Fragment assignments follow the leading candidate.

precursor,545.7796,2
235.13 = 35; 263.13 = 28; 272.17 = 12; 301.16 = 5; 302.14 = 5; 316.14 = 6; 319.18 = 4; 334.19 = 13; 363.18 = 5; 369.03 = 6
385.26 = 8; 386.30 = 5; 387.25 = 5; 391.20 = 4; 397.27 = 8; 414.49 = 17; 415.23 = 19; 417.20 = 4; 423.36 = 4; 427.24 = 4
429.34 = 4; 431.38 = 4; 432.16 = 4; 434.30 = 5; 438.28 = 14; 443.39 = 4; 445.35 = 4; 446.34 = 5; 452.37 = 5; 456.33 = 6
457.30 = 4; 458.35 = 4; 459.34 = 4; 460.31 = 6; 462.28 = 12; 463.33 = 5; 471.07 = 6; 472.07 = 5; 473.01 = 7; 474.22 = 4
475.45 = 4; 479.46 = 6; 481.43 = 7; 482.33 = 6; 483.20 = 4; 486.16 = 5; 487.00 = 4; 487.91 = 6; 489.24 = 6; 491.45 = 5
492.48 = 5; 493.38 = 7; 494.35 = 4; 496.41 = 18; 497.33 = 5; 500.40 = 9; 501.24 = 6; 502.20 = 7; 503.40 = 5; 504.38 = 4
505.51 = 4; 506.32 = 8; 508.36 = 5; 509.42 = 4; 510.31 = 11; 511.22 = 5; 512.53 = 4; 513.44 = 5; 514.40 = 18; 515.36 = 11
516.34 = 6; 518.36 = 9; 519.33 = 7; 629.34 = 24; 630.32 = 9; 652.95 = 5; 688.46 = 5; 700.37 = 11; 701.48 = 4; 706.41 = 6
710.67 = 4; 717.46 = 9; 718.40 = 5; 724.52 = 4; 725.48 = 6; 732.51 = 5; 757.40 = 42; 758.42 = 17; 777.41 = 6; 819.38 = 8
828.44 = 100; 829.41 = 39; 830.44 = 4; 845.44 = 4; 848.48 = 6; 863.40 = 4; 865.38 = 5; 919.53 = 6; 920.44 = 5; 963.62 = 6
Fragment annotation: y8 828.44; y7 757.40; y8 M+1 829.41; a2 235.13; b2 263.13; y5 629.34; y9 2+ 496.41; y4 514.40; y7 M+1 758.42; b3 334.19; b5 462.28; y2 272.17; y6 700.37; y5 M+1 630.32; b8 819.38; y3 385.26; b7 706.41; b3-H2O 316.14; a4 363.18; b5 M+1 463.33; y6 M+1 701.48; b4 391.20
Putative IDs:
* VYAGADELPR: firm, 99%
Molecular formula: C48H75N13O16
Observed mass: 1089.545 Da

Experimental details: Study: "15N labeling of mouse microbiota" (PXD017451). Sample conditions: organism: Mus musculus gut microbiota; material: stool; treatment: 15N-labelled diet; mixture: labelled sample plus unlabelled day 0 reference. Peptides were generated by digestion with trypsin. MS instrument: LTQ Orbitrap Elite | fragmentation: CID. Fragment m/z values are accurate only to about 0.5.